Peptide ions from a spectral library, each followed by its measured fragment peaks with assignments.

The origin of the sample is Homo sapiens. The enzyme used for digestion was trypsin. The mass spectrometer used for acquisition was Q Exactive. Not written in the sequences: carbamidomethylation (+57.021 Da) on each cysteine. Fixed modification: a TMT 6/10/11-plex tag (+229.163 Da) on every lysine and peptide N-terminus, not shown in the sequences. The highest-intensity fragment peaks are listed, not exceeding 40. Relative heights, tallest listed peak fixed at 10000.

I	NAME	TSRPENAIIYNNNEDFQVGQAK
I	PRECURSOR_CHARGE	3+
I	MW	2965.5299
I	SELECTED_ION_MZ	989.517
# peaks
1488.803=1945 (b11)
1374.757=1475 (b10)
1346.765=1658 (a10)
1211.695=4868 (b9)
1194.669=841 (b9-NH3)
1183.700=4797 (a9)
1098.611=8574 (b8)
1081.584=1553 (b8-NH3)
1070.615=10000 (a8)
1006.587=776 (y7)
985.526=7607 (b7)
968.499=4944 (b7-NH3)
957.531=9321 (a7)
940.504=922
914.489=3828 (b6)
897.462=2476 (b6-NH3)
869.467=791
842.491=864 (y6-NH3)
800.444=1490 (b5)
783.419=1771 (b5-NH3)
731.461=3274 (y5)
632.392=7764 (y4)
574.350=1315 (b3)
557.324=2732 (b3-NH3)
549.315=1105
532.329=2075
449.235=785 (b6-NH3^2+)
447.313=5107 (y2)
412.183=969 (int PENA)
400.726=1008 (b5^2+)
376.275=5293 (y1)
341.145=1185 (int PEN)
278.113=914 (int YN)
276.134=845 (int FQ)
235.107=1151
230.170=7915 (tag ion)
229.093=1383 (int NN)
173.149=916
136.075=3789 (imm(Y))
120.081=2419 (imm(F))
P(correct): 99%

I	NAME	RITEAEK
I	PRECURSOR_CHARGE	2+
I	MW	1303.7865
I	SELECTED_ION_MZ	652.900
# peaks
1150.690=4407
1147.675=2615
1130.651=1580
1089.634=592
947.541=1671
930.528=1211
929.523=557 (b6)
912.501=583 (b6-NH3)
901.528=553 (y6-H2O)
806.450=807 (y5)
783.462=865 (b5-NH3)
729.448=814 (b4)
712.423=1166 (b4-NH3)
699.395=615
684.426=526
644.892=3186
583.377=895 (b3-NH3)
576.357=1074 (y3)
571.341=649
505.318=642 (y2)
482.330=822 (b2-NH3)
454.335=1069
445.299=551
409.246=737
386.272=2036 (b1)
376.276=2554 (y1)
369.246=2493
358.229=1114
344.250=3369
341.251=1418
247.197=581
230.170=10000 (tag ion)
188.160=1151
186.153=812
178.248=2443
176.160=916
173.150=770
158.133=597
132.141=597
110.071=1567
P(correct): 99%

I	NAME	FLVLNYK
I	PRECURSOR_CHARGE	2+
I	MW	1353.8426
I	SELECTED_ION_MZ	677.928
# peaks
1337.823=325
1199.735=2524
1196.726=1111
1182.709=580
1179.702=288
1125.688=607
1101.703=508
979.593=600
978.620=1620 (y6)
951.586=305
873.467=680
865.535=1896 (y5)
816.519=1974 (b5)
788.525=377 (a5)
777.437=240
766.466=3789 (y4)
702.475=2413 (b4)
664.351=313
653.382=3342 (y3)
636.357=453 (y3-NH3)
589.391=5190 (b3)
561.397=1094 (a3)
539.339=2388 (y2)
490.323=6924 (b2)
462.328=1456 (a2)
377.239=5986 (b1)
376.276=2688 (y1)
349.244=2732 (a1)
335.206=300
248.181=698
230.170=10000 (tag ion)
228.135=238 (int LN)
213.160=312 (int LV)
188.160=635
186.153=679
185.165=284 (int LV-CO)
176.160=481
173.150=667
120.081=283 (imm(F))
110.071=812
P(correct): 99%

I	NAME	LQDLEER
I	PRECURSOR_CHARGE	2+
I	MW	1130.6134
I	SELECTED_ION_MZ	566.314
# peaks
973.495=2576
959.480=919
957.495=1354
956.467=739
929.511=493
902.457=1054
828.466=4854 (b5)
800.470=1091 (a5)
789.373=1613 (y6)
772.348=665 (y6-NH3)
699.424=3403 (b4)
671.427=457 (a4)
661.314=646 (y5)
586.340=10000 (b3)
546.288=5493 (y4)
514.355=489
471.312=1394 (b2)
398.166=506
376.276=340
357.178=375 (int QDL)
343.254=2155 (b1)
340.150=336
315.259=1501 (a1)
304.162=7153 (y2)
287.135=1095 (y2-NH3)
269.125=994
244.149=559
244.093=421 (int QD)
230.170=4224 (tag ion)
221.095=562
188.160=329
178.246=1426
175.119=7031 (y1)
158.092=1267 (y1-NH3)
154.061=431
116.071=699
115.087=337
112.087=618 (imm(R-NH3))
110.071=327
102.055=1099 (imm(E))
P(correct): 95%